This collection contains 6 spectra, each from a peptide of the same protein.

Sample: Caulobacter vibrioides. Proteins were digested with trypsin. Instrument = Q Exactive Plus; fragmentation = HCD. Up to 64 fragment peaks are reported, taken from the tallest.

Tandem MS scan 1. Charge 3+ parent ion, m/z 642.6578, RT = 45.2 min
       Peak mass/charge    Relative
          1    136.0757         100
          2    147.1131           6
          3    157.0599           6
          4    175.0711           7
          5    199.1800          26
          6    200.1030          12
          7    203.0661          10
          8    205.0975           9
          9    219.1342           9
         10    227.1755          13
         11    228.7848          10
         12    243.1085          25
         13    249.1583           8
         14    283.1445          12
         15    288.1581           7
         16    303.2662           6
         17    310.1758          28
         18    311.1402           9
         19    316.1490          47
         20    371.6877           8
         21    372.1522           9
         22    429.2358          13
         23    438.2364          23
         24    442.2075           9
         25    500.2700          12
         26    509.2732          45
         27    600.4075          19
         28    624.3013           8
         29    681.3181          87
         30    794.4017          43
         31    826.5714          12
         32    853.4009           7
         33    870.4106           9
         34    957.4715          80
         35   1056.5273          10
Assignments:
147.1131	y1 +K
310.1758	y2 +Y
438.2364	y4 +GA
509.2732	y5 +A
624.3013	y6 +D
681.3181	y7 +G
794.4017	y8 +L
957.4715	y9 +Y
1056.5273	y10 +V
203.0661	b2 +SD
316.1490	b3 +L
429.2358	b4 +L
500.2700	b5 +A
853.4009	b8-NH3
175.0711	a2
288.1581	a3
199.1800	internal LL-CO
200.1030	internal AQ
227.1755	internal LL
243.1085	internal QN
442.2075	internal AQNQ
136.0757	immonium Y
Candidate peptides:
- SDLLAQNQVYLGDAGAYK - 0.99

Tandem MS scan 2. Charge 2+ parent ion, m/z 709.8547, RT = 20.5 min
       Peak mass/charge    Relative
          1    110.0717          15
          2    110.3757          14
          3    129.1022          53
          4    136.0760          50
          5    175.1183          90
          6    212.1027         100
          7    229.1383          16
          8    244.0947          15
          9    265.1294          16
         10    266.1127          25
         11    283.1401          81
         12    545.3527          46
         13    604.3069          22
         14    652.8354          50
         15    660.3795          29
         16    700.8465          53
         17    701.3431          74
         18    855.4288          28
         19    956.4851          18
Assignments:
175.1183	y1 +R
545.3527	y4 +LTR
660.3795	y5 +D
604.3069	y10(2+)
652.8354	y11(2+) +P
212.1027	b2 +NP
283.1401	b3 +A
855.4288	y7-NH3
956.4851	y8-NH3
265.1294	b3-H2O
266.1127	b3-NH3
700.8465	precursor-H2O(2+)
701.3431	precursor-NH3(2+)
136.0760	immonium Y
Candidate peptides:
- NPAYTPDDLTRR - 0.99

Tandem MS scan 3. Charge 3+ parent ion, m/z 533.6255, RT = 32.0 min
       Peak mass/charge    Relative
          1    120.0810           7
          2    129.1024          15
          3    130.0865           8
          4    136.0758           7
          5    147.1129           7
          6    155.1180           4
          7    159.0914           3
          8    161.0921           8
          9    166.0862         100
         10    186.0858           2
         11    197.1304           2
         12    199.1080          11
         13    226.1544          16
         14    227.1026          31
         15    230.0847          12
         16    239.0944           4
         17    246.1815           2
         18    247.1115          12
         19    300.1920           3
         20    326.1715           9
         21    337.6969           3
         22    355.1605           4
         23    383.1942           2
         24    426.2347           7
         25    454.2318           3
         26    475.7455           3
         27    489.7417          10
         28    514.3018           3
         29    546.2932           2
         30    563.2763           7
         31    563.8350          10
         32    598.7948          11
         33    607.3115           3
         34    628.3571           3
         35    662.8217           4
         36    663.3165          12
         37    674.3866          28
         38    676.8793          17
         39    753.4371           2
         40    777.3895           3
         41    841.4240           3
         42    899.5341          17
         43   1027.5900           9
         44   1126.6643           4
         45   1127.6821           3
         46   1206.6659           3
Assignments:
147.1129	y1 +K
246.1815	y2 +V
197.1304	y3(2+) +F
674.3866	y6 +PPS
337.6969	y6(2+)
899.5341	y8 +PK
1027.5900	y10 +GA
514.3018	y10(2+)
1126.6643	y11 +V
563.8350	y11(2+)
628.3571	y12(2+) +E
676.8793	y13(2+) +P
247.1115	b2 +VM[+15.9949]
129.1024	y1-H2O
130.0865	y1-NH3
326.1715	internal PEV
383.1942	internal PEVG
454.2318	internal PEVGA
120.0810	immonium F
Candidate peptides:
- VM[+15.9949]PEVGAPKPPSFVK - 0.99

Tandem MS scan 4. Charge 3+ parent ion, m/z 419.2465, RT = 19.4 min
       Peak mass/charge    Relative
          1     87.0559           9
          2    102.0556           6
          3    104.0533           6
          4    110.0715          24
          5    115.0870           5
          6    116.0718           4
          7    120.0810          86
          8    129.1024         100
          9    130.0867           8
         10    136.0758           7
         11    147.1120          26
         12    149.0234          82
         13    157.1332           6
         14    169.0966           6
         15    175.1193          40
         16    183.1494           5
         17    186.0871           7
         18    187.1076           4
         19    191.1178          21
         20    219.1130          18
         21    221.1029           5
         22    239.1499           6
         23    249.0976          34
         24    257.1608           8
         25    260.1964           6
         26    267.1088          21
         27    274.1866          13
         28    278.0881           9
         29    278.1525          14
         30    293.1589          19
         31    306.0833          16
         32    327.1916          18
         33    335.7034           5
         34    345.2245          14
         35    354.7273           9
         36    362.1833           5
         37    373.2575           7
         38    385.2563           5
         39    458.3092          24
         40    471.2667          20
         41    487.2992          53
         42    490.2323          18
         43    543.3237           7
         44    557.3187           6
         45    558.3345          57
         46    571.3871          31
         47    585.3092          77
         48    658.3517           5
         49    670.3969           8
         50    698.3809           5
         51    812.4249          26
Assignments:
175.1193	y1 +R
274.1866	y2 +V
373.2575	y3 +V
487.2992	y4 +N
558.3345	y5 +A
471.2667	b4
585.3092	b5 +N
293.1589	b5(2+)
257.1608	y2-NH3
239.1499	b2-NH3
120.0810	b2-NH3(2+)
557.3187	a5
87.0559	immonium N
Candidate peptides:
- VRTNNLANVVR - 0.99

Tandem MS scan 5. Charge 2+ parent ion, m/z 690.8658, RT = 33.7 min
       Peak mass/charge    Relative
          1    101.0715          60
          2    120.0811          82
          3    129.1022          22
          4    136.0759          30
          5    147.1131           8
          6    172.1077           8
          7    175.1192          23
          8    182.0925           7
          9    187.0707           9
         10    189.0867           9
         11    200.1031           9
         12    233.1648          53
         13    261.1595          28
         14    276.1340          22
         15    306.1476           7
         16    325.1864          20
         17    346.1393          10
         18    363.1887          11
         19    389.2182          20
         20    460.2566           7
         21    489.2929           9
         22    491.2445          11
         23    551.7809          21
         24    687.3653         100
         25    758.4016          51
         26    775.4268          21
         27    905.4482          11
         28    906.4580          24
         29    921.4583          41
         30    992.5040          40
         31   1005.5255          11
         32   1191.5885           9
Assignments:
147.1131	y1 +K
363.1887	y3 +TD
491.2445	y4 +Q
687.3653	y6 +PV
758.4016	y7 +A
921.4583	y8 +Y
992.5040	y9 +A
261.1595	b2 +LF
389.2182	b3 +Q
460.2566	b4 +A
129.1022	y1-H2O
551.7809	y10-H2O(2+)
233.1648	a2
172.1077	internal QA-CO
200.1031	internal QA
276.1340	internal FQ
325.1864	internal PVQ
101.0715	immonium Q
120.0811	immonium F
136.0759	immonium Y
Candidate peptides:
- LFQAYAPVQTDK - 0.90

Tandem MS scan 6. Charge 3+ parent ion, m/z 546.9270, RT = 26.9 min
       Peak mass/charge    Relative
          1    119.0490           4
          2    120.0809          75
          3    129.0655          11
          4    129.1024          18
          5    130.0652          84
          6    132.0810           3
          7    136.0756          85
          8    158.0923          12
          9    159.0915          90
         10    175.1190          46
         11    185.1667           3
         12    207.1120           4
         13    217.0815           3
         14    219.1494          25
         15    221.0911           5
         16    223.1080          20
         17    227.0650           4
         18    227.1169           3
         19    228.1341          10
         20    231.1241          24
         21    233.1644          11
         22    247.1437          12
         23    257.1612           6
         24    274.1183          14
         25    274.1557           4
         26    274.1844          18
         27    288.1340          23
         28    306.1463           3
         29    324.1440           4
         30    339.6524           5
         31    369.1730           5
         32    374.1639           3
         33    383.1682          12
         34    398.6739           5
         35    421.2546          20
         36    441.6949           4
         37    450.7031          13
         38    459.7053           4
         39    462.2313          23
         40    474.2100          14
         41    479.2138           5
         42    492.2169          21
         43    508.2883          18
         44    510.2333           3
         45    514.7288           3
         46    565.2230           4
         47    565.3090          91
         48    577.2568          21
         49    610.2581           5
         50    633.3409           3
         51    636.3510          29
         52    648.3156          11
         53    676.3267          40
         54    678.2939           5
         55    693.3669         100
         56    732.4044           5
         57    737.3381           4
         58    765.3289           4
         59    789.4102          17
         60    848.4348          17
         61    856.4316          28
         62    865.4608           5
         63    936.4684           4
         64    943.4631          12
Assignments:
175.1190	y1 +R
274.1844	y2 +V
421.2546	y3 +F
508.2883	y4 +S
565.3090	y5 +G
636.3510	y6 +A
693.3669	y7 +G
856.4316	y8 +Y
943.4631	y9 +S
510.2333	b4
158.0923	y1-NH3
257.1612	y2-NH3
274.1557	y5-H2O(2+)
227.0650	b2-H2O
492.2169	b4-H2O
678.2939	b5-H2O
339.6524	b5-H2O(2+)
765.3289	b6-H2O
383.1682	b6-H2O(2+)
217.0815	a2
129.0655	internal GA
219.1494	internal FV-CO
221.0911	internal YG
247.1437	internal FV
274.1183	internal WS
324.1440	internal HW
120.0809	immonium F
136.0756	immonium Y
159.0915	immonium W
Candidate peptides:
- EDKHWSYGAGSFVR - 0.99

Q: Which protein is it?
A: M16 family peptidase (CCNA_02661, A0A0H3CB39).

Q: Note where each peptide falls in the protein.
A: VRTNNLANVVR (401-411), SDLLAQNQVYLGDAGAYK (423-440), VMPEVGAPKPPSFVK (488-502), NPAYTPDDLTRR (609-620), EDKHWSYGAGSFVR (779-792), LFQAYAPVQTDK (799-810).

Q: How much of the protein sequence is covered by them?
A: They cover 82 of 935 residues (9%).